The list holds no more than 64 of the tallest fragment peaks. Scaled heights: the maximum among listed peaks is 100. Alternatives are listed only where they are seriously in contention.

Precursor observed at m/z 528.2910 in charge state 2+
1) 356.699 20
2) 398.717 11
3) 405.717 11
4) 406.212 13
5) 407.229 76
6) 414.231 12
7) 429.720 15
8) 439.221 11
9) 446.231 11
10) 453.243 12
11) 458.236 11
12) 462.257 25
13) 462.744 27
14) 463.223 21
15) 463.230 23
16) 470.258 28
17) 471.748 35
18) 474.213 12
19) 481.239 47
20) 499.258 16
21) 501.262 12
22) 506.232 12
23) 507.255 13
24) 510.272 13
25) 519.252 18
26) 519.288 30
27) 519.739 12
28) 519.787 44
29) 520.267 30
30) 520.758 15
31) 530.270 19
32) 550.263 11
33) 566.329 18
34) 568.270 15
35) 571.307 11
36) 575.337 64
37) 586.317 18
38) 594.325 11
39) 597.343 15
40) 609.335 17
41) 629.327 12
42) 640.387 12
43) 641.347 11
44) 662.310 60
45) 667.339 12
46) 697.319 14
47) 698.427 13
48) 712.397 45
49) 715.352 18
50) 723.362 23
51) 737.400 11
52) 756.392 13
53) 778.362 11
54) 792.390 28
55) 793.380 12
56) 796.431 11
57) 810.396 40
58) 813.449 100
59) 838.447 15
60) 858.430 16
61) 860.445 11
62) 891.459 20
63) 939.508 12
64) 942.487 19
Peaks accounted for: 462.26 is y4; 575.34 is y5 +I; 712.40 is y6 +H; 356.70 is y6(2+); 813.45 is y7 +T; 407.23 is y7(2+); 942.49 is y8 +E; 471.75 is y8(2+); 481.24 is b4; 594.33 is b5 +I; 723.36 is b6 +E; 810.40 is b7 +S; 796.43 is y7-NH3; 398.72 is y7-NH3(2+); 462.74 is y8-H2O(2+); 463.23 is b4-H2O; 792.39 is b7-H2O; 891.46 is b8-H2O; 446.23 is b8-H2O(2+); 453.24 is a4; 566.33 is a5; 519.29 is precursor-H2O(2+)
Candidate sequences:
- LETHIESVK: 99%
Calculated mass: 1054.5659 Da | Mass error: +1.5 ppm | Share of listed intensity explained: 51% | Bonds covered: 7 of 8 | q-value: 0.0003 | Neutral mass: 1054.567 Da | Residues the ladder does not order: V8-K9

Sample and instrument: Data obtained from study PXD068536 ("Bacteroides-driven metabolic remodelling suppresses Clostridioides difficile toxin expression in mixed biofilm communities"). The sample was prepared from Phocaeicola dorei CL02T00C15. Recorded for this sample: strain: CL02T00C15; medium: SAB+ broth. Protease for the digest: trypsin. Analysis was carried out on timsTOF Pro.